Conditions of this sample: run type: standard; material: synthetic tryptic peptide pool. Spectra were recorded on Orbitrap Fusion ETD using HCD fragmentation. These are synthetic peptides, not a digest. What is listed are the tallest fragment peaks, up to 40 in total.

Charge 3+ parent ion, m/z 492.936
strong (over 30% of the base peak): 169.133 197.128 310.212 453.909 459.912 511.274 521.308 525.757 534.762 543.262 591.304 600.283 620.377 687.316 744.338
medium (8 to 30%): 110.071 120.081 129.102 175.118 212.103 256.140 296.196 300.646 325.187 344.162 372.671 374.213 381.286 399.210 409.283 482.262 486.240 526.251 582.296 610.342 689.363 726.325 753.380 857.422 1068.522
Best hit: VPVLPNIGSGGSSHR (confidence 0.99)
Modified residues: none | Calculated mass: 1475.7845 Da | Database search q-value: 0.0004
Fragment assignments: immonium H (110.071); a2 (169.133); y1 (175.118); b2 (197.128); int(PN) (212.103); b3 (296.196); y6^2 (300.646); int(PVL) (310.212); int(LPN) (325.187); y7^2 (344.162); y8^2 (372.671); a4 (381.286); y3 (399.210); b4 (409.283); y14^3 (459.912); y4 (486.240); int(PVLPN) (521.308); y11-H2O^2 (525.757); y11-H2O^2 M+1 (526.251); y11^2 (534.762); y5 (543.262); y12^2 (591.304); y6 (600.283); b6 (620.377); y7 (687.316); y14^2 (689.363); y8-H2O (726.325); y8 (744.338); y9 (857.422); y11 (1068.522)